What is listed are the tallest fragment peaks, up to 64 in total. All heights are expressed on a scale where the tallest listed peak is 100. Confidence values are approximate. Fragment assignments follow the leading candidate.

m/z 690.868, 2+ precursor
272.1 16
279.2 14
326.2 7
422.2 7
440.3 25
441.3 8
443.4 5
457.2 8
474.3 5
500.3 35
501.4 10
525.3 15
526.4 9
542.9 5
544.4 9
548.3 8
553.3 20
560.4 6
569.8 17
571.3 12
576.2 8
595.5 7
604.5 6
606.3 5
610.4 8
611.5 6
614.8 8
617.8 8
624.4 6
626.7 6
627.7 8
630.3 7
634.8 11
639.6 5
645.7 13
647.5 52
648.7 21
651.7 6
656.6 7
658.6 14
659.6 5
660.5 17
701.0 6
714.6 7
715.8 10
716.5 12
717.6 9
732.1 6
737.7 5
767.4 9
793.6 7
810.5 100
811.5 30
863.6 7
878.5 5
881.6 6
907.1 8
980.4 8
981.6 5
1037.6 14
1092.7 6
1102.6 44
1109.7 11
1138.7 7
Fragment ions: 272.1: y2, 326.2: b3-H2O, 440.3: b5-H2O, 443.4: y3, 500.3: y4, 501.4: y4 iso1, 553.3: b6-H2O, 569.8: y10(2+), 571.3: b6, 647.5: y5, 810.5: y6, 811.5: y6 iso1, 863.6: b8-H2O, 881.6: b8, 1037.6: y9, 1092.7: b10-NH3, 1109.7: b10, 1138.7: y10
Possible peptides:
#1 ELTGGIYFGK(+43.01)PR (good)
Mods: carbamylation on K10; Calculated monoisotopic mass: 1379.7197 Da; Explained intensity: 48%; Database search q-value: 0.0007; Stretches of unproven order: E1-L2, G4-I6, P11-R12

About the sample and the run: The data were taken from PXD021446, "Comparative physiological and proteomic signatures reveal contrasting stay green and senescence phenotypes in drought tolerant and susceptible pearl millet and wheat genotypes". Species in the dataset: Triticum aestivum and [Pennisetum] glaucum subsp. monodii. SDS/phenol protein extraction, SDS-PAGE pre-fractionation, in-gel trypsin digestion; 1 µg peptides on EASY-Spray C18 50 cm column, 90 min gradient, nESI-MS/MS on LTQ Orbitrap Elite, top-20 CID data-dependent acquisition; NSAF label-free quantification. The sample: extract: total protein, SDS-PAGE pre-fractionated, in-gel tryptic digest. Cleaved with trypsin. Acquisition details: instrument LTQ Orbitrap Elite, fragmentation CID. The fragment scans are low resolution (about ±0.5 m/z).